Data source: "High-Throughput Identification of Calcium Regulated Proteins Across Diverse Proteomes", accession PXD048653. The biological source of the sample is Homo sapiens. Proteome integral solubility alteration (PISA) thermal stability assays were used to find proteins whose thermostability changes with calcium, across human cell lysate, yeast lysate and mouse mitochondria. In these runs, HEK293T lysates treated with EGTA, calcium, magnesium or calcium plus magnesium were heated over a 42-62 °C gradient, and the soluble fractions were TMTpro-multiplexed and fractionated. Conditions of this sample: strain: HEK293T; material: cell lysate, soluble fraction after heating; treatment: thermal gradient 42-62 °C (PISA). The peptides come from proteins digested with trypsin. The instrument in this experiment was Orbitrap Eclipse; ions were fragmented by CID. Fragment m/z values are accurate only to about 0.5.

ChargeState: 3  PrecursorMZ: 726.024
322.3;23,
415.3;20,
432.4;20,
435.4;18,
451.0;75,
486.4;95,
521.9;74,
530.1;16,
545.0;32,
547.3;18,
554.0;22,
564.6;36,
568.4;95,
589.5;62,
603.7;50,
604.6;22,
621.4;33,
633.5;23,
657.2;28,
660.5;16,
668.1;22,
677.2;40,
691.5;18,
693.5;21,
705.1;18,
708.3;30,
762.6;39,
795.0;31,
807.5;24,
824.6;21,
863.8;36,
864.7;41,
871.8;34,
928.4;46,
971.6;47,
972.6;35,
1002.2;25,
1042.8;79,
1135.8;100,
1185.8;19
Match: (tmtpro)-GEISATQDVM(ox)MEEIFR
Conf.: 98%
Close rivals: none
Mods: a TMTpro tag on the N-terminus and oxidation on M10 | Chemical formula: C86[13C]7H151N21[15N]2O32S2 | Bond coverage: 11 of 15 | Protein match: Bleomycin hydrolase (BLMH, Q13867)
Fragment matches:
| m/z | ion |
|---|---|
| 322.3 | y2 |
| 432.4 | b6(2+) |
| 435.4 | y3 |
| 486.4 | y7(2+) |
| 545.0 | b8-18(2+) |
| 547.3 | y4-17 |
| 554.0 | b8(2+) |
| 564.6 | y4 |
| 603.7 | b9(2+) |
| 657.2 | y10(2+) |
| 668.1 | b10-18(2+) |
| 677.2 | b10(2+) |
| 691.5 | b4 |
| 693.5 | y5 |
| 708.3 | y11(2+) |
| 762.6 | b5 |
| 824.6 | y6 |
| 863.8 | b6 |
| 871.8 | b13(2+) |
| 971.6 | y7 |
| 972.6 | y7 13C |
| 1185.8 | y9 |